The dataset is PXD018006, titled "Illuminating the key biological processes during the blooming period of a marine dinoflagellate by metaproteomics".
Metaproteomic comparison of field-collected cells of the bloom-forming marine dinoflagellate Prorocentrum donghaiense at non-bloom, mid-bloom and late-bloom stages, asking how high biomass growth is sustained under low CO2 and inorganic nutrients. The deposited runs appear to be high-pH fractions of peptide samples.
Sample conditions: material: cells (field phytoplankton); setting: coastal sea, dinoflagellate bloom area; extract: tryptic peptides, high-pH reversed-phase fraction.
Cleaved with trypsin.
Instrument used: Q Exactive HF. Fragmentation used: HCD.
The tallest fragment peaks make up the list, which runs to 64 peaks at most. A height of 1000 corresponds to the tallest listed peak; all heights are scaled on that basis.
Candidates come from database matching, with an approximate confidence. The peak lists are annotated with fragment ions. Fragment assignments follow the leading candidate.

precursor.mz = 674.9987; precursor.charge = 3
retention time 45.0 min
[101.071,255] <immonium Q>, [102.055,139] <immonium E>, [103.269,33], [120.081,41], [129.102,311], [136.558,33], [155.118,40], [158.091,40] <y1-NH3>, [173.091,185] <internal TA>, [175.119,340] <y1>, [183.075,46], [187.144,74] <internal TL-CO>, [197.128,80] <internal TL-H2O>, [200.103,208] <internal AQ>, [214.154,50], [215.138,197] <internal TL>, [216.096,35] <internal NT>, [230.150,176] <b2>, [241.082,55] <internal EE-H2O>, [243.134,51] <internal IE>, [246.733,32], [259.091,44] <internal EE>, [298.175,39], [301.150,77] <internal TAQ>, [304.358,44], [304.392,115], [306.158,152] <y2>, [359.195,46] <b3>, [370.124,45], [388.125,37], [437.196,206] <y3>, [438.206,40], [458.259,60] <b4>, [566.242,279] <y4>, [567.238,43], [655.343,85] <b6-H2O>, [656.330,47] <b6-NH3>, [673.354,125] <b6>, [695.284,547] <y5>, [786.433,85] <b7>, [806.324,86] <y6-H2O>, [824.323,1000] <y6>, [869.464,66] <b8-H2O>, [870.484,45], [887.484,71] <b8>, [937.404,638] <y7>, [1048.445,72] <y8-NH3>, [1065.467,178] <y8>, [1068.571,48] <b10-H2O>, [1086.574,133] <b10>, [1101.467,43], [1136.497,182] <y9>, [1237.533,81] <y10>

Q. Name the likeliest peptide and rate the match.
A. {"TKEVNTLTAQIEEEMMR": "99%"}

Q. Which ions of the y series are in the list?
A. y1, y2, y3, y4, y5, y6, y7, y8, y9 and y10.

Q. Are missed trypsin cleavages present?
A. 1: after K2.

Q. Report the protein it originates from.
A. Uncharacterized protein (PCOR1329_LOCUS17239, A0ABN9R392, Prorocentrum cordatum), residues 271 to 287 (shared; other genes: 2).

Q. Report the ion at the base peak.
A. The peak at m/z 824.323 is assigned to y6, which represents the last 6 residues (EEEMMR), charge 1+.